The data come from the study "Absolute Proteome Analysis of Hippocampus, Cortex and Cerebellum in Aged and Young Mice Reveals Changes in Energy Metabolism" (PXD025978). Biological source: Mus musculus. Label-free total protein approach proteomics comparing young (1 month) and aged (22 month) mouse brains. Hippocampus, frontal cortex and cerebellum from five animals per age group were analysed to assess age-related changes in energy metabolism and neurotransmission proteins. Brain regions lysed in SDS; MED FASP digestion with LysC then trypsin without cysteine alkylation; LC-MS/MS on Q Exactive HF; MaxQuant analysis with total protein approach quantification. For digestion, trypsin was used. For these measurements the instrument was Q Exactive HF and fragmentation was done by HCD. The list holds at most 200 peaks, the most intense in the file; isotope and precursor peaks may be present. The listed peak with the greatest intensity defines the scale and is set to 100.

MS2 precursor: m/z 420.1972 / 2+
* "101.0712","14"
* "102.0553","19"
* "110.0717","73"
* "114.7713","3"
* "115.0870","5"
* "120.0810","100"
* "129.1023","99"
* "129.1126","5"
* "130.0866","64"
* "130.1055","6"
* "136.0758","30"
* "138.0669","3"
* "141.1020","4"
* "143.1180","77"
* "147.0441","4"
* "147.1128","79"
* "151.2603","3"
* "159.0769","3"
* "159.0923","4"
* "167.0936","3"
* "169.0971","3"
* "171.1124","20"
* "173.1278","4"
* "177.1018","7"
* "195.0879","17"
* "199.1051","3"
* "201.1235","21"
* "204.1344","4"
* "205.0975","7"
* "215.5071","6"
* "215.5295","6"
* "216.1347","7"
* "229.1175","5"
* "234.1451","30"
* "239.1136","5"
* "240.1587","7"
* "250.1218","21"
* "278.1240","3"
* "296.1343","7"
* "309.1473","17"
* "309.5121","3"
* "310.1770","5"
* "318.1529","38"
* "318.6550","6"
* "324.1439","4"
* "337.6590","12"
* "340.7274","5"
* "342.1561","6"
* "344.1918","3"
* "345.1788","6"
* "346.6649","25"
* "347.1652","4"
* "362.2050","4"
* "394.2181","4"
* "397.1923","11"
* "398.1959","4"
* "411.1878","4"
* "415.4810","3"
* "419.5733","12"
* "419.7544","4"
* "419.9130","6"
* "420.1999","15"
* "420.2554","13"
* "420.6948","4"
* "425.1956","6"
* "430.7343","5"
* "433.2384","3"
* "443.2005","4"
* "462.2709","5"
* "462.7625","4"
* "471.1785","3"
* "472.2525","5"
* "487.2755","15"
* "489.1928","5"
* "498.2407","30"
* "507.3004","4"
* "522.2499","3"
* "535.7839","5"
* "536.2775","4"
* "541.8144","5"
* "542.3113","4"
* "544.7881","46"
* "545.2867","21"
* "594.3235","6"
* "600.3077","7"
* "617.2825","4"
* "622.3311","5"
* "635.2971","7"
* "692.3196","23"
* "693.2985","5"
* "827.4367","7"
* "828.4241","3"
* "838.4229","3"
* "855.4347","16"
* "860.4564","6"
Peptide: FGHTFCK
Certainty: very strong, 99%
Also possible: n/a
Precursor error: +0.3 ppm; Matched intensity: 57%; Backbone bonds with an ion: 6 of 6; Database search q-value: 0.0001; Source protein: Transcriptional activator protein Pur-alpha (Pura, P42669); Taxon: Mus musculus
Annotation:
120.08: imm F
129.10: y1-H2O
147.11: y1
110.07: imm H
130.09: y1-NH3
318.15: y5++
498.24: y4
346.66: y6++
692.32: y6
250.12: y2
195.09: internal GH
309.15: y5-H2O++
420.20: precursor++
337.66: y6-H2O++
397.19: y3
296.13: internal GHT
635.30: y5
205.10: b2
177.10: a2
425.20: b4-H2O
130.11: y1-H2O isotope
342.16: b3
318.66: y5++ isotope
489.19: internal HTFC
239.11: internal HT
324.14: b3-H2O
443.20: b4
347.17: y6++ isotope
617.28: y5-H2O
411.19: precursor-H2O++
398.20: y3 isotope
278.12: internal GHT-H2O
167.09: internal GH-CO